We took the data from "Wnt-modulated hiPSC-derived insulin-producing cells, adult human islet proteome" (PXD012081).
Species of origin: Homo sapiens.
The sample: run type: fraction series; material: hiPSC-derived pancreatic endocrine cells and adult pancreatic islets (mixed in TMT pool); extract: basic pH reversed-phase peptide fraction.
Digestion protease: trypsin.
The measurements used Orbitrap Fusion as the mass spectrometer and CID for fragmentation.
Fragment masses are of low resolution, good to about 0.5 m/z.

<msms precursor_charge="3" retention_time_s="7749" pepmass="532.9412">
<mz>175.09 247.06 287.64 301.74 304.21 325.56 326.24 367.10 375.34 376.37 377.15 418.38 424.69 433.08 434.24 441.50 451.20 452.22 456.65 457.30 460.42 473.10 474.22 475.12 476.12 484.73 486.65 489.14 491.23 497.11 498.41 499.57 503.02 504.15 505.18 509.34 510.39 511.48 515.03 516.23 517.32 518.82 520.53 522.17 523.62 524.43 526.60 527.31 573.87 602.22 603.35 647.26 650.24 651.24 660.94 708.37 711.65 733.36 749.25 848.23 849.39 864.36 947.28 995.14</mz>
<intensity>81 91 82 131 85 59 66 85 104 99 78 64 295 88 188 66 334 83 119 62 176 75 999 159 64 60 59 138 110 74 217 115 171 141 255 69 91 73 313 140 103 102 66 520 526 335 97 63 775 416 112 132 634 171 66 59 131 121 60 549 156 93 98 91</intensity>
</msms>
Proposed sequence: (tmt)-C(cam)LVMDVQAFER
How sure: firm, 99%
Competing matches: none in contention
Molecular formula: C66[13C]4H114N17[15N]O20S2
Calculated monoisotopic mass: 1595.8003 Da
Precursor mass error: +0.9 ppm
Intensity explained: 59%
Protein: cAMP-dependent protein kinase type II-alpha regulatory subunit (PRKAR2A, P13861)
Protein positions: 359-369
Ions assigned: 175.09: y1, 325.56: y5^2, 375.34: y6^2, 424.69: b5^2, 433.08: y3-H2O or y7^2, 451.20: y3, 452.22: y3 iso1, 474.22: b6^2, 489.14: y8-H2O^2, 498.41: y8^2, 505.18: y4-NH3, 522.17: y4, 573.87: b8^2, 602.22: b3, 603.35: b3 iso1, 647.26: b9^2, 650.24: y5, 651.24: y5 iso1, 711.65: b10^2, 733.36: b4, 749.25: y6, 848.23: b5, 849.39: b5 iso1, 864.36: y7, 947.28: b6